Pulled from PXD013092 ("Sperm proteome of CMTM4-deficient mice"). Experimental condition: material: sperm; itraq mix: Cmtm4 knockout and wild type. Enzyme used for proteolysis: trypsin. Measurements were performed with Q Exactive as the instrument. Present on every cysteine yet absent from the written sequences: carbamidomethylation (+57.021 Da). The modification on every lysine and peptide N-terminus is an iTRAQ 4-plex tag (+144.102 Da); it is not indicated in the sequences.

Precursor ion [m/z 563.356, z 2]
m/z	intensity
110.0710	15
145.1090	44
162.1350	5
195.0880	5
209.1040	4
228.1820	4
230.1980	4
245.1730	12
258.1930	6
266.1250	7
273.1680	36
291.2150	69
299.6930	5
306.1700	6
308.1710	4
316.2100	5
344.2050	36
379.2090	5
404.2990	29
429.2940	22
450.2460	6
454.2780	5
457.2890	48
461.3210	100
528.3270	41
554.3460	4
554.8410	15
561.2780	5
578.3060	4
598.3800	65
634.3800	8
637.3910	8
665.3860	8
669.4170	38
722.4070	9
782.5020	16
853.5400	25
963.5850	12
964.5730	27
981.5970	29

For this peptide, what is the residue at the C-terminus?
Lysine (K).

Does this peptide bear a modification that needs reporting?
Modifications to report: none.

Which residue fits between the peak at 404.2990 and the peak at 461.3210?
They sit 57.0220 apart, and that matches glycine (G) (residue mass 57.0215).

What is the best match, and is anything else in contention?
QALAHGLK (0.90)

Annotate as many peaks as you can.
immonium H 110.0710
cleaved tag 145.1090
internal HG 195.0880
internal AH 209.1040
a1 245.1730
internal AHG 266.1250
b1 273.1680
y1 291.2150
y4^2 299.6930
internal HGL 308.1710
a2 316.2100
b2 344.2050
internal LAHG 379.2090
y2 404.2990
a3 429.2940
b3 457.2890
y3 461.3210
b4 528.3270
parent-H2O^2 554.3460
parent-NH3^2 554.8410
y4 598.3800
a5 637.3910
b5 665.3860
y5 669.4170
b6 722.4070
y6 782.5020
y7 853.5400

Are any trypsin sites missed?
There are none.

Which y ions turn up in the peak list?
y1, y2, y3, y4, y5, y6 and y7.

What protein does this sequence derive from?
Aconitate hydratase, mitochondrial (Aco2, Q99KI0), residues 402 to 409.

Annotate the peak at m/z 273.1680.
m/z 273.1680: b1, the first residue (Q), charge 1+.